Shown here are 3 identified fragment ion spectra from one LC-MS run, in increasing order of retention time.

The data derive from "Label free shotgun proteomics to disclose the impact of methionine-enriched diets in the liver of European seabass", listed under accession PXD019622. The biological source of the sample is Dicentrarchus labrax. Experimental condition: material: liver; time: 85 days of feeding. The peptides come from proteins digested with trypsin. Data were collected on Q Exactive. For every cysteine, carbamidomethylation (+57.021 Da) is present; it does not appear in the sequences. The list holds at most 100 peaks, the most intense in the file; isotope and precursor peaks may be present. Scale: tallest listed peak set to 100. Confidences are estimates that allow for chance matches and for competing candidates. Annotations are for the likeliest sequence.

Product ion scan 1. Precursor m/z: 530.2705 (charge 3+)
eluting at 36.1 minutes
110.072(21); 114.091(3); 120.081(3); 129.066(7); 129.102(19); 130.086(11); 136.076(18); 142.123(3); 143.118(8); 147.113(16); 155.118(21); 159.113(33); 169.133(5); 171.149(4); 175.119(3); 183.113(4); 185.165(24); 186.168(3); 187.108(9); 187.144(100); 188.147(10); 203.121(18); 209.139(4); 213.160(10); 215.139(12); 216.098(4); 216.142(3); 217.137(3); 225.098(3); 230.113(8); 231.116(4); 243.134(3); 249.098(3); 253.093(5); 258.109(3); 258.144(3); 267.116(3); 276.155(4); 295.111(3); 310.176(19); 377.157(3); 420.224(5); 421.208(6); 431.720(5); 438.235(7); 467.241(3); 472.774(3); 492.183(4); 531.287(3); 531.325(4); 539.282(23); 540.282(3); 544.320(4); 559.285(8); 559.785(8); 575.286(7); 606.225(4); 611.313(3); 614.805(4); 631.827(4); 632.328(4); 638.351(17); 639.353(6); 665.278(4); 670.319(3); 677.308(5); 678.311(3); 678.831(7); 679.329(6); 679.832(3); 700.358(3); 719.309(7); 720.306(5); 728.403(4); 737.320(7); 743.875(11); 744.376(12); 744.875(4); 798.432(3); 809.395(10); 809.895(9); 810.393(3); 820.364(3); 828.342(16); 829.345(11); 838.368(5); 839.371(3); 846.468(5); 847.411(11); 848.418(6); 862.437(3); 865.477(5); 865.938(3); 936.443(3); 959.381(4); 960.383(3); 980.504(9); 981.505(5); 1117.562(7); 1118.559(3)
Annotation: 147.11 -> y1 +K, 310.18 -> y2 +Y, 438.24 -> y3 +Q, 539.28 -> y4 +T, 638.35 -> y5 +V, 865.48 -> y7 +NI, 980.50 -> y8 +D, 1117.56 -> y9 +H, 559.29 -> y9 2+, 744.38 -> y12 2+ +LEQ, 215.14 -> b2 +TL, 838.37 -> b7, 129.10 -> y1-H2O, 130.09 -> y1-NH3, 420.22 -> y3-H2O, 421.21 -> y3-NH3, 614.81 -> y10-NH3 2+, 678.83 -> y11-H2O 2+, 820.36 -> b7-H2O, 187.14 -> a2, 185.17 -> int(IV-CO), 213.16 -> int(IV), 225.10 -> int(HD-CO), 230.11 -> int(TQ), 243.13 -> int(LE), 253.09 -> int(HD), 258.11 -> int(EQ), 110.07 -> Imm-H, 136.08 -> Imm-Y, 186.17 -> int(IV-CO) 13C, 188.15 -> a2 13C, 216.14 -> b2 13C, 540.28 -> y4 13C, 559.79 -> y9 2+ 13C, 639.35 -> y5 13C, 679.33 -> y11-H2O 2+ 13C, 679.83 -> y11-H2O 2+ 13C2, 744.88 -> y12 2+ 13C, 839.37 -> b7 13C, 981.51 -> y8 13C, 1118.56 -> y9 13C
First choice: TLEQHDNIVTQYK
Conf.: secure
Modifications: none

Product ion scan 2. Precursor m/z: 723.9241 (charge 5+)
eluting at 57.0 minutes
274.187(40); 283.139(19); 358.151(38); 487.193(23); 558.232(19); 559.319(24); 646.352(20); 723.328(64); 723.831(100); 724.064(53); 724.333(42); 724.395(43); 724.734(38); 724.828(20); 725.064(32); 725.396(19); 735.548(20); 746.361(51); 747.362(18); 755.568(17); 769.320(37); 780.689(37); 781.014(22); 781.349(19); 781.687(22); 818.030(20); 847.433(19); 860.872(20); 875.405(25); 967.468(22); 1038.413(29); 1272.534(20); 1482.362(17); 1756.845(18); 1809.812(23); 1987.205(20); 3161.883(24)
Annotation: 769.32 -> y6, 1038.41 -> y9 +GPD, 1272.53 -> y11 +PH, 860.87 -> y15 2+, 780.69 -> y22 3+, 358.15 -> b3 +GHY, 487.19 -> b4 +E, 558.23 -> b5 +A, 283.14 -> int(QPG)
First choice: GHYEAKEEGFQPGGASLHSIM(ox)TPHGPDGECFEK
Conf.: probable
Modifications: oxidation on M21

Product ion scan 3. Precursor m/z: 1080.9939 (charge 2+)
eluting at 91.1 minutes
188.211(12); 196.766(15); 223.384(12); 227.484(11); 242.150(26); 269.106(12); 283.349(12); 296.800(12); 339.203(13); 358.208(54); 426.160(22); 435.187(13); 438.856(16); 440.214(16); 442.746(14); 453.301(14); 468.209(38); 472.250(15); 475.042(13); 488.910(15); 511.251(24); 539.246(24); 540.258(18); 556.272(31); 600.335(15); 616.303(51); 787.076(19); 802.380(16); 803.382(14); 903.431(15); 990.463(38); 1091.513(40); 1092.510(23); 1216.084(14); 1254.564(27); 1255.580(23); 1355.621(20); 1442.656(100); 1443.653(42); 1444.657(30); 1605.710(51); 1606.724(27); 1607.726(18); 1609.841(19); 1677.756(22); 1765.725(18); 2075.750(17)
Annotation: 358.21 -> y3 +PNK, 472.25 -> y4 +N, 616.30 -> y6 +GS, 802.38 -> y7 +W, 903.43 -> y8 +T, 990.46 -> y9 +S, 1091.51 -> y10 +T, 1254.56 -> y11 +Y, 1355.62 -> y12 +T, 1442.66 -> y13 +S, 1605.71 -> y14 +Y, 242.15 -> b3 +AGL, 556.27 -> b6 +ENA, 468.21 -> b5-NH3, 539.25 -> b6-NH3, 803.38 -> y7 13C, 1092.51 -> y10 13C, 1443.65 -> y13 13C, 1444.66 -> y13 13C2, 1606.72 -> y14 13C, 1607.73 -> y14 13C2
First choice: AGLENAYSTYTSTWGSNPNK
Conf.: secure
Modifications: none